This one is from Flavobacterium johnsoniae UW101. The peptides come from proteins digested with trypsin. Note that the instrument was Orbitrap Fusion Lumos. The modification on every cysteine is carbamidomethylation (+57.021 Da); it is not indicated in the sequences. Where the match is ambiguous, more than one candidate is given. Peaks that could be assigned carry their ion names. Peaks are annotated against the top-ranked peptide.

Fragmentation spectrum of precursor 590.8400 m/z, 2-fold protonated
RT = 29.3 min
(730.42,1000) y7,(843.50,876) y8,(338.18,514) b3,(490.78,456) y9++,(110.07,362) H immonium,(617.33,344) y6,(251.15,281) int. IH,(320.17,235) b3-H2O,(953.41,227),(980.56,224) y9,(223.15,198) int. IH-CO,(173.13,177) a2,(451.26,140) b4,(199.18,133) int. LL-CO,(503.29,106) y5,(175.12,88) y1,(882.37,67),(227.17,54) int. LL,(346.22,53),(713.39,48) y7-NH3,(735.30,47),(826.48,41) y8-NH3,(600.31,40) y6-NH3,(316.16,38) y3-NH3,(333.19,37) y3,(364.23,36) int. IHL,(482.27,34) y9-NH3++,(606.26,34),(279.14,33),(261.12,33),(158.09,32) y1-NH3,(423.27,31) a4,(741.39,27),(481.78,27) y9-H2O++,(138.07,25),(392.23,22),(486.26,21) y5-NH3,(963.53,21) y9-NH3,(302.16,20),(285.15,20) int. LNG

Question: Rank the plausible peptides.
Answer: SIHLLNGLGTR, 99%

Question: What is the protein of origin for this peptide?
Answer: FAD dependent oxidoreductase (Fjoh_1858, A5FIT3), residues 303 to 313.

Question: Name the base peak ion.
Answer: Peak m/z 730.42 -> y7: the last 7 residues (LNGLGTR), charge 1+.